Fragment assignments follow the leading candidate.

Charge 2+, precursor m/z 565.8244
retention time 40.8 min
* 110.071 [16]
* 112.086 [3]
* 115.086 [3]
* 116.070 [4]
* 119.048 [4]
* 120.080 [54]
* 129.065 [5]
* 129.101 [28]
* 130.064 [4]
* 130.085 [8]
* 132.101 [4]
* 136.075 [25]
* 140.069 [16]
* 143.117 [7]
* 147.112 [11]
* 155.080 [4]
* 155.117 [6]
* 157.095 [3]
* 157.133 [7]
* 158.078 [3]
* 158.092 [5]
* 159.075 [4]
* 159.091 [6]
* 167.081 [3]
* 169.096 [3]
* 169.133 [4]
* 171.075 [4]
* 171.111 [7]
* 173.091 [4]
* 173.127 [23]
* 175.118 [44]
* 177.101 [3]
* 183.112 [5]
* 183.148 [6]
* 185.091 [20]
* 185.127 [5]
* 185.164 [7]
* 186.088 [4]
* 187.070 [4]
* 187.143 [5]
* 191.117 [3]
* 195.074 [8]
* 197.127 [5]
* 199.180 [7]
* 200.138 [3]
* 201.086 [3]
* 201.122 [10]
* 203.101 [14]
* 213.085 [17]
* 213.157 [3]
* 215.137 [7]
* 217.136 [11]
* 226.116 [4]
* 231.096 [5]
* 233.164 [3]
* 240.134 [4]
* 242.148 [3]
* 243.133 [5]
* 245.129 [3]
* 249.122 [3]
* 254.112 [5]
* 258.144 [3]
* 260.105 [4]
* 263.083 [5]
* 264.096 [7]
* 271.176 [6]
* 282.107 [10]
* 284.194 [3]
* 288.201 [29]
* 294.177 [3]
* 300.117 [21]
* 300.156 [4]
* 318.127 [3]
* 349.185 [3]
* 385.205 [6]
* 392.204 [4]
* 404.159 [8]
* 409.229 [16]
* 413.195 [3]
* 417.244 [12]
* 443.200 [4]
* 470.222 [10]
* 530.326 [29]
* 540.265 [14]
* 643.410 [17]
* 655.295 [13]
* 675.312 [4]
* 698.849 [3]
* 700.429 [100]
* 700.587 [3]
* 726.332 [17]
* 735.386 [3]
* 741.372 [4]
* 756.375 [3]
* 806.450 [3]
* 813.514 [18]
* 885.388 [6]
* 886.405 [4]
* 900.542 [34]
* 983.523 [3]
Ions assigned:
112.086 → imm. R-NH3
158.092 → y1-NH3
175.118 → y1
203.101 → a2
213.085 → b2-H2O
231.096 → b2
240.134 → int SLG-H2O
258.144 → int SLG
271.176 → y2-NH3
284.194 → int LGL
288.201 → y2
300.117 → b3-H2O
318.127 → b3
417.244 → y3
470.222 → b5-H2O
530.326 → y4
643.410 → y5
700.429 → y6
813.514 → y7
900.542 → y8
Shortlist:
1. ETSLGLLEIR (99%)
PTMs: none; Intensity explained: 40%; Precursor neutral mass: 1129.634 Da; Residues whose order the peaks leave open: E1-T2

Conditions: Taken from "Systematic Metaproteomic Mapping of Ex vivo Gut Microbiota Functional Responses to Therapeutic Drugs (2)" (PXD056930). Recorded for this sample: organism: human gut metagenome; material: feces (ex vivo cultured gut microbiota). Digest: trypsin. Instrument: Orbitrap Exploris 480 (fragmentation by HCD).